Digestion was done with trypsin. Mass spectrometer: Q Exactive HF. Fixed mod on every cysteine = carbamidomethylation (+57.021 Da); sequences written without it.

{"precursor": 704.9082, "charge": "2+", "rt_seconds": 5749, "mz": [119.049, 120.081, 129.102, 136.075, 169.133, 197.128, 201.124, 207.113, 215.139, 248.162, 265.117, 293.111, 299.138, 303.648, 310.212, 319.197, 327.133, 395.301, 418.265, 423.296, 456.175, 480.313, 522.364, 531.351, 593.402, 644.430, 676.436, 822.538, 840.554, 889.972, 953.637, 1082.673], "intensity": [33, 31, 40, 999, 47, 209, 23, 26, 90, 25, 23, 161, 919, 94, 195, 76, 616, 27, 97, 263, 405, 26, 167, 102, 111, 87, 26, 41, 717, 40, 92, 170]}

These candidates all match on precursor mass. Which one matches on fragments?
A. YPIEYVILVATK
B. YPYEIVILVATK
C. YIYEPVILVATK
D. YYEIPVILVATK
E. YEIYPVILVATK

The answer is D, YYEIPVILVATK.

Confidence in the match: 99%
Fragment matches: y1-H2O (129.102), imm. Y (136.075), PV-CO internal (169.133), PV internal (197.128), y2 (248.162), YE-CO internal (265.117), YE internal (293.111), a2 (299.138), IPV internal (310.212), y3 (319.197), b2 (327.133), y4 (418.265), IPVI internal (423.296), b3 (456.175), PVILV internal (522.364), y5 (531.351), PVILVA internal (593.402), y6 (644.430), y8-H2O (822.538), y8 (840.554), y9 (953.637), y10 (1082.673)